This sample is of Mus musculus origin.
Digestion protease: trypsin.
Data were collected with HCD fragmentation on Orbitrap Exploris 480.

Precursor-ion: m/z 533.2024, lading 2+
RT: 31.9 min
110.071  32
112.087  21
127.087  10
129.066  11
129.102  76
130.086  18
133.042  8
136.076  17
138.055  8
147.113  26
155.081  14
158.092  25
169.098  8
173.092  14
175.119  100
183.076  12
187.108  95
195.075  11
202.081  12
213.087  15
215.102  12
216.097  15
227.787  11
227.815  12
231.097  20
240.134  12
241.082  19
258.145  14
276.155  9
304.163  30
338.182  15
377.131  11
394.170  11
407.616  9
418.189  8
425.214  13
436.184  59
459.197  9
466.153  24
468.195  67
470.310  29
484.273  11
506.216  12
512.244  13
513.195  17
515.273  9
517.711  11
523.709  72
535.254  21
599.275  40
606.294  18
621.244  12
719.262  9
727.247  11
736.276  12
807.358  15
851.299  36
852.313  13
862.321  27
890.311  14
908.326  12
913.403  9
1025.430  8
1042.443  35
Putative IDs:
* DVDDDSDER - 99%
Modified residues: none
Chemical formula: C39H60N12O23
Calculated mass: 1064.3894 Da
Mass error: +0.8 ppm
Explained intensity: 26%
Bond coverage: 6 of 8
Protein match: ATP-binding cassette sub-family F member 1 (Abcf1, Q6P542)
Protein's organism: Mus musculus
Fragment ions:
110.071  32 <unassigned>
112.087  21 <imm R-NH3>
127.087  10 <unassigned>
129.066  11 <unassigned>
129.102  76 <unassigned>
130.086  18 <unassigned>
133.042  8 <unassigned>
136.076  17 <unassigned>
138.055  8 <unassigned>
147.113  26 <unassigned>
155.081  14 <unassigned>
158.092  25 <y1-NH3>
169.098  8 <unassigned>
173.092  14 <unassigned>
175.119  100 <y1>
183.076  12 <unassigned>
187.108  95 <a2>
195.075  11 <unassigned>
202.081  12 <unassigned>
213.087  15 <unassigned>
215.102  12 <b2>
216.097  15 <unassigned>
227.787  11 <unassigned>
227.815  12 <unassigned>
231.097  20 <unassigned>
240.134  12 <unassigned>
241.082  19 <unassigned>
258.145  14 <unassigned>
276.155  9 <unassigned>
304.163  30 <y2>
338.182  15 <unassigned>
377.131  11 <unassigned>
394.170  11 <unassigned>
407.616  9 <unassigned>
418.189  8 <unassigned>
425.214  13 <unassigned>
436.184  59 <unassigned>
459.197  9 <unassigned>
466.153  24 <unassigned>
468.195  67 <unassigned>
470.310  29 <unassigned>
484.273  11 <unassigned>
506.216  12 <y4>
512.244  13 <unassigned>
513.195  17 <unassigned>
515.273  9 <unassigned>
517.711  11 <unassigned>
523.709  72 <unassigned>
535.254  21 <unassigned>
599.275  40 <unassigned>
606.294  18 <unassigned>
621.244  12 <y5>
719.262  9 <y6-NH3>
727.247  11 <unassigned>
736.276  12 <y6>
807.358  15 <unassigned>
851.299  36 <y7>
852.313  13 <unassigned>
862.321  27 <unassigned>
890.311  14 <unassigned>
908.326  12 <unassigned>
913.403  9 <unassigned>
1025.430  8 <unassigned>
1042.443  35 <unassigned>